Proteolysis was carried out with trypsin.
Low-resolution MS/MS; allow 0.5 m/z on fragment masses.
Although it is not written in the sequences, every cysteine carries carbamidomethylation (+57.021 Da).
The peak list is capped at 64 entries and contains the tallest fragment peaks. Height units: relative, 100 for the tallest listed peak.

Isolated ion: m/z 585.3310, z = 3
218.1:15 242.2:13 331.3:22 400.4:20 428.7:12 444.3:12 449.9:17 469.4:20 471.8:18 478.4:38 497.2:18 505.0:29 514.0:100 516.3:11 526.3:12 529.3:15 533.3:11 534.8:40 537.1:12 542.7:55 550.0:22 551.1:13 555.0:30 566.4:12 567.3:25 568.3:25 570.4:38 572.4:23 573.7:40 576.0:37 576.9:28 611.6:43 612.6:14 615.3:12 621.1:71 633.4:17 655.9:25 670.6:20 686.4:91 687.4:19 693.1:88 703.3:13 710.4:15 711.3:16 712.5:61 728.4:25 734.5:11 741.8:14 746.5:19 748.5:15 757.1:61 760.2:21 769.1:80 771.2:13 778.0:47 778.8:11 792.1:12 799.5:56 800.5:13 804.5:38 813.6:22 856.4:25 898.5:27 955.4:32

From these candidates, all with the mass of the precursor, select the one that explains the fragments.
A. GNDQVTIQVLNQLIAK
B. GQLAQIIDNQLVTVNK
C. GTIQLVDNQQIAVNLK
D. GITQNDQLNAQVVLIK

Option A.

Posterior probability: 99%
Peak identities:
* 514.0 = y9^2
* 686.4 = y6
* 769.1 = b14^2
* 621.1 = y11^2
* 712.5 = b13^2
* 799.5 = y7
* 534.8 = b10^2
* 478.4 = b9^2
* 804.5 = b15^2
* 570.4 = y10^2
* 955.4 = b9
* 898.5 = y8
* 856.4 = b8
* 728.4 = b7
* 655.9 = b12^2
* 572.4 = y5
* 331.3 = y3
* 670.6 = y12^2
* 400.4 = y7^2
* 687.4 = y6 iso1
* 449.9 = y8^2
* 711.3 = b7-NH3
* 218.1 = y2
* 800.5 = y7 iso1
* 615.3 = b6
* 444.3 = y4
* 792.1 = y14^2
* 428.7 = b8^2
* 734.5 = y13^2